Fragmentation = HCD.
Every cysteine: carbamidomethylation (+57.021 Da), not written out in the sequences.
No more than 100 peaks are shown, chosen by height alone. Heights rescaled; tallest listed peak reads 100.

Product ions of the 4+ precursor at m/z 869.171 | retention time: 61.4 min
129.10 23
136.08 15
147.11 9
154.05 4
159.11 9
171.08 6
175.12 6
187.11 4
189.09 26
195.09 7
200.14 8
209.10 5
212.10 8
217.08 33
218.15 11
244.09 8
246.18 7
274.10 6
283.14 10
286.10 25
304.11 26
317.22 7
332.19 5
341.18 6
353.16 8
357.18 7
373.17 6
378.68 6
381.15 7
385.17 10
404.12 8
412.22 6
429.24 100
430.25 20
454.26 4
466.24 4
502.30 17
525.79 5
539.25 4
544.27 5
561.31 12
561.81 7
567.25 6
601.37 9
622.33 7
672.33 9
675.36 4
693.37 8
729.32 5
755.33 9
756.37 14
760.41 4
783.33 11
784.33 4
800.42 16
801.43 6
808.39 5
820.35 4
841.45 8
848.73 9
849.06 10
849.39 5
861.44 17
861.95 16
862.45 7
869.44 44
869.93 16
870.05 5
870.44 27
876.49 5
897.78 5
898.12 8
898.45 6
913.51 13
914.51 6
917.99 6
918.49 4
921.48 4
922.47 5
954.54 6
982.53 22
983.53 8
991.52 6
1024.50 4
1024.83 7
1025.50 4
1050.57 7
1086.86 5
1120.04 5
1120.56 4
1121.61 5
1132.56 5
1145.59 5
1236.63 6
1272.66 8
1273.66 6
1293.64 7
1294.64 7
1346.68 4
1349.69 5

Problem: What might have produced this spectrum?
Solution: SESVGEGHPDKICDQISDAVLDAHLKQDPNAK
Reliability: very high, 99%

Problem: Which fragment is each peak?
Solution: y4 at 429.24; b2 at 217.08; a2 at 189.09; b3 at 304.11; b3-H2O at 286.10; y1-H2O at 129.10; y4 isotope at 430.25; y16++ at 861.44; y7 at 800.42; y16++ isotope at 861.95; y8 at 913.51; y10++ at 561.31; b8 at 783.33; y2 at 218.15; PNA internal at 283.14; b4-H2O at 385.17; y6 at 672.33; a8 at 755.33; y1 at 147.11; SV-CO internal at 159.11; CDQ internal at 404.12; PN internal at 212.10; DQ internal at 244.09; y2-H2O at 200.14; y24+++ isotope at 898.12; y28+++ isotope at 1024.83; y9 at 1050.57; GEGH internal at 381.15; DQI internal at 357.18; y16++ 2nd isotope at 862.45; y10++ isotope at 561.81; GH internal at 195.09; PDK internal at 341.18; y24+++ 2nd isotope at 898.45; SDA internal at 274.10; y7 isotope at 801.43; y11 at 1236.63; ESVG internal at 373.17; y8 isotope at 914.51; y17++ at 917.99; y4-NH3 at 412.22; y3 at 332.19; y24+++ at 897.78; AH internal at 209.10; y9++ at 525.79; PDKICD internal at 729.32; y5 at 544.27; y10 at 1121.61; SV internal at 187.11; y14++ at 760.41; b8 isotope at 784.33; b15++ at 820.35; PDKI internal at 454.26; y28+++ at 1024.50; y17++ isotope at 918.49; y12++ at 675.36

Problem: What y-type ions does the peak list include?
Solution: y1, y2, y3, y4, y5, y6, y7, y8, y9, y10, y11, y12, y14, y16, y17, y24 and y28.

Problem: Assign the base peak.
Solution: The peak at m/z 429.24 is assigned to y4, which represents the last 4 residues (PNAK), charge 1+.

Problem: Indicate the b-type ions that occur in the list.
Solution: b2, b3, b8 and b15.

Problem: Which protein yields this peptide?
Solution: S-adenosylmethionine synthase isoform type-1 (MAT1A, Q00266), residues 22 to 53.